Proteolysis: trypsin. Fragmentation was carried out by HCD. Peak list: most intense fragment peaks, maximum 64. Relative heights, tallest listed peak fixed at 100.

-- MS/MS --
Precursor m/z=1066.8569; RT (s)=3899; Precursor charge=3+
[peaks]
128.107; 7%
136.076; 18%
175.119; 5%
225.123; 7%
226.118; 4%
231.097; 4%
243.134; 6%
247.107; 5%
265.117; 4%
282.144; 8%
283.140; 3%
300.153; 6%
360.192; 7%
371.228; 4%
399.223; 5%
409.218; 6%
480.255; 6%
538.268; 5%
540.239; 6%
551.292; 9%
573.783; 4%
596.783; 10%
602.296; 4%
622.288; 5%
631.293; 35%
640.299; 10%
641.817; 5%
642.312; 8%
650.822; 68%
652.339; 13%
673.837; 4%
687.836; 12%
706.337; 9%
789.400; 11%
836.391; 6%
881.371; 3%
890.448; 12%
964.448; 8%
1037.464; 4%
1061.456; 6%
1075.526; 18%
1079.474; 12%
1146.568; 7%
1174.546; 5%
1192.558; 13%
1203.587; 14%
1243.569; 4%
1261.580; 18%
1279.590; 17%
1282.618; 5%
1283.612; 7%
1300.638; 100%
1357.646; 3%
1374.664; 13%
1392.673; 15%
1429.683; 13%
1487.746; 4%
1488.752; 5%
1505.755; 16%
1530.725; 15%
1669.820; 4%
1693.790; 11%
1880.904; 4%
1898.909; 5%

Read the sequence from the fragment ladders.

The precursor ion (m/z 1066.8569, charge 3+) has a neutral mass of 3197.549 Da.

Reading from the C-terminal end, the y series starts at water plus a proton (19.018):
y1 175.119: +156.101 = R
y3 409.218: +234.099 = maybe A + Y, or F + S, or H + P; order not shown
y4 480.255: +71.037 = A
y5 551.292: +71.037 = A
y6 652.339: +101.047 = T
y7 789.400: +137.061 = H
y8 890.448: +101.048 = T
y10 1075.526: +185.078 = maybe A + N, or G + Q; order not shown
y11 1146.568: +71.042 = A
y12 1203.587: +57.019 = G
y13 1300.638: +97.051 = P
y14 1429.683: +129.045 = E
y15 1530.725: +101.042 = T
y16 1693.790: +163.065 = Y
Whole peptide (MH+) minus the last y ion: 1504.77 = a gap (residues unknown)

b series, reading in from the N-terminus, initial value a proton (1.007):
b2 243.134: +242.127 = maybe E + L/I, or K + N; order not shown
b3 300.153: +57.019 = G
b4 399.223: +99.070 = V
b6 642.312: +243.089 = maybe D + Q, or E + N, or G + W; order not shown
b8 836.391: +194.079 = maybe G + H; order not shown
b9 964.448: +128.057 = Q
b10 1079.474: +115.026 = D
b11 1192.558: +113.084 = L/I
b12 1279.590: +87.032 = S
b13 1392.673: +113.083 = L/I
b14 1505.755: +113.082 = L/I
b 1898.909: +393.154 = a gap (residues unknown)

These steps get as far as <242.127>GV<243.089><194.079>QDLSLLYTEPGA<185.078>THTAA<234.099>R, leaving the gaps open. L stands for leucine or isoleucine, which have the same mass.

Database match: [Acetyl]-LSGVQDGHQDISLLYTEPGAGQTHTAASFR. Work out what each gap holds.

The gap of 242.127 is [Acetyl]-LS, calculated 242.127.
The gap of 243.089 is QD, calculated 243.086.
The gap of 194.079 is GH, calculated 194.080.
The gap of 185.078 is GQ, calculated 185.080.
The gap of 234.099 is SF, calculated 234.100.
The peptide's calculated mass is 3197.538 Da.

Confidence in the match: 99%
Fragment ions: 175.119 = y1 | 409.218 = y3 | 480.255 = y4 | 551.292 = y5 | 652.339 = y6 | 789.400 = y7 | 890.448 = y8 | 1075.526 = y10 | 538.268 = y10^2 | 1146.568 = y11 | 573.783 = y11^2 | 1203.587 = y12 | 602.296 = y12^2 | 1300.638 = y13 | 650.822 = y13^2 | 1429.683 = y14 | 1530.725 = y15 | 1693.790 = y16 | 243.134 = b2 | 300.153 = b3 | 399.223 = b4 | 642.312 = b6 | 836.391 = b8 | 964.448 = b9 | 1079.474 = b10 | 540.239 = b10^2 | 1192.558 = b11 | 596.783 = b11^2 | 1279.590 = b12 | 640.299 = b12^2 | 1392.673 = b13 | 1505.755 = b14 | 1898.909 = b17 | 1282.618 = y13-H2O | 1283.612 = y13-NH3 | 641.817 = y13-H2O^2 | 706.337 = y14-H2O^2 | 225.123 = b2-H2O | 282.144 = b3-H2O | 1061.456 = b10-H2O | 1174.546 = b11-H2O | 1261.580 = b12-H2O | 631.293 = b12-H2O^2 | 1374.664 = b13-H2O | 687.836 = b13-H2O^2 | 1487.746 = b14-H2O | 1880.904 = b17-H2O | 128.107 = a1 | 371.228 = a4 | 226.118 = internal PGA | 231.097 = internal TE | 247.107 = internal YT-H2O | 265.117 = internal YT | 283.140 = internal PGAG | 136.076 = immonium Y | 1488.752 = b14-H2O M+1